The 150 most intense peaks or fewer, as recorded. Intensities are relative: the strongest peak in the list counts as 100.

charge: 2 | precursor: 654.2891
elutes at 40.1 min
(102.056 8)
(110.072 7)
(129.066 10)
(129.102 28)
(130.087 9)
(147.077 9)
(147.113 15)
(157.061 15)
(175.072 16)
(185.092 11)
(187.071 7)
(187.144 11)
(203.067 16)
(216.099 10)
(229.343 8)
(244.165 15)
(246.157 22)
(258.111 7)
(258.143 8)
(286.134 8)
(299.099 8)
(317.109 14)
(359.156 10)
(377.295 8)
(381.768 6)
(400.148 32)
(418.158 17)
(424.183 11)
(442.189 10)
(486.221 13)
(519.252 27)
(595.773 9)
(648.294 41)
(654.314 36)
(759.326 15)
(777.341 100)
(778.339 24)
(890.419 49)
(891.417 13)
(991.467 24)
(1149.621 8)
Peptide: SDNTLEESGEAR
Reliability: 99%
Mods: none
Molecular formula: C50H82N16O25
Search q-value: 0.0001
Measured neutral mass: 1306.564 Da
Stretches of unproven order: S1-D2, S8-E10, A11-R12
Peak annotations: 246.157 (y2); 519.252 (y5); 648.294 (y6); 777.341 (y7); 890.419 (y8); 991.467 (y9); 203.067 (b2); 317.109 (b3); 418.158 (b4); 759.326 (y7-H2O); 299.099 (b3-H2O); 400.148 (b4-H2O); 175.072 (a2); 187.071 (int. GE); 216.099 (int. NT); 102.056 (imm(E)); 778.339 (y7 isotope); 891.417 (y8 isotope)

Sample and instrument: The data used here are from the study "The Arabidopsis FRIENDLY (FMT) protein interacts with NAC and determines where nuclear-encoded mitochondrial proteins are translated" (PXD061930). In terms of species, the sample is from Arabidopsis thaliana. Sample conditions: material: seedlings; time: 8 days growth, 6 h biotin labelling; medium: liquid medium; extract: streptavidin-purified biotinylated proteins, on-bead trypsin digest. The enzyme used for digestion was trypsin. The instrument used was Q Exactive Plus.